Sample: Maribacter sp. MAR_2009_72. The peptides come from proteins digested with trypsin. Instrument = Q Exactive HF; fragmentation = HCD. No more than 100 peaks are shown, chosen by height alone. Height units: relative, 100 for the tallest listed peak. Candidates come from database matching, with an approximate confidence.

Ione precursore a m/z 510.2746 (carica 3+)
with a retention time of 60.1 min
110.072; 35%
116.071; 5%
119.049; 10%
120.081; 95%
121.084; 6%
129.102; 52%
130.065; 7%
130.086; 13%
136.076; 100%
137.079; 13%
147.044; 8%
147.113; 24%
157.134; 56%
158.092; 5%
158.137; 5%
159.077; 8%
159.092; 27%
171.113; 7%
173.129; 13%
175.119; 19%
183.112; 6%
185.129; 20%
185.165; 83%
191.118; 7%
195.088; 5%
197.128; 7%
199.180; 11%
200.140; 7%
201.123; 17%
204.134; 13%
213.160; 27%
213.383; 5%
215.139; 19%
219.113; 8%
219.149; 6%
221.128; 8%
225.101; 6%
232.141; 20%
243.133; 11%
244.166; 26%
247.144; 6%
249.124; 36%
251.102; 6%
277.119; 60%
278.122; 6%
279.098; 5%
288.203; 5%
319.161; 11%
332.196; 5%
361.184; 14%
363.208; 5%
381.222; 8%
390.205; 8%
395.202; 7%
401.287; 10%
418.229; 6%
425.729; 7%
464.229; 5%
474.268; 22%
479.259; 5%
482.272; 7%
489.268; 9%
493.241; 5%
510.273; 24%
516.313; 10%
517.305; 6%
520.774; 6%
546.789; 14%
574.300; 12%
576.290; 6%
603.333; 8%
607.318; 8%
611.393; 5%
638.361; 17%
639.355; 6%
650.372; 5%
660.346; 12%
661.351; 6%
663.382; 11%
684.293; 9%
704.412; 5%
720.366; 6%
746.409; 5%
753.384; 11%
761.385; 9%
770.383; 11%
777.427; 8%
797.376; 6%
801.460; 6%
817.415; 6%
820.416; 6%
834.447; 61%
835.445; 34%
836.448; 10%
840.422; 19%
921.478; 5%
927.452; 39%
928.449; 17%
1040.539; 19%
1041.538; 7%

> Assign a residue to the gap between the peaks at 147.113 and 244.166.
It works out to 97.053, which fits proline (P) (residue mass 97.053).

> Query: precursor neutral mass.
1527.802 Da. Working: subtract the proton mass 1.00728 from the m/z, then multiply by 3.

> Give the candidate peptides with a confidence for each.
LVFEISSDGSIHPK
Reliability: 90%
Other candidates: none

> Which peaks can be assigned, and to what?
147.11 y(1) | 244.17 y(2) | 381.22 y(3) | 191.12 y(3)²⁺ | 638.36 y(6) | 753.38 y(7) | 840.42 y(8) | 927.45 y(9) | 464.23 y(9)²⁺ | 1040.54 y(10) | 520.77 y(10)²⁺ | 213.16 b(2) | 489.27 b(4) | 129.10 y(1)-H2O | 130.09 y(1)-NH3 | 576.29 y(11)-H2O²⁺ | 185.17 a(2) | 510.27 prec³⁺ | 390.21 internal FEI | 395.20 internal GSIH | 110.07 Imm-H | 120.08 Imm-F | 121.08 Imm-F+i | 928.45 y(9)+i | 1041.54 y(10)+i
Probable second peptide in the scan: ALGNFDLLR (2+), giving 175.12 y(1) | 185.13 b(2) | 288.20 y(2) | 401.29 y(3) | 516.31 y(4) | 663.38 y(5) | 777.43 y(6) | 834.45 y(7)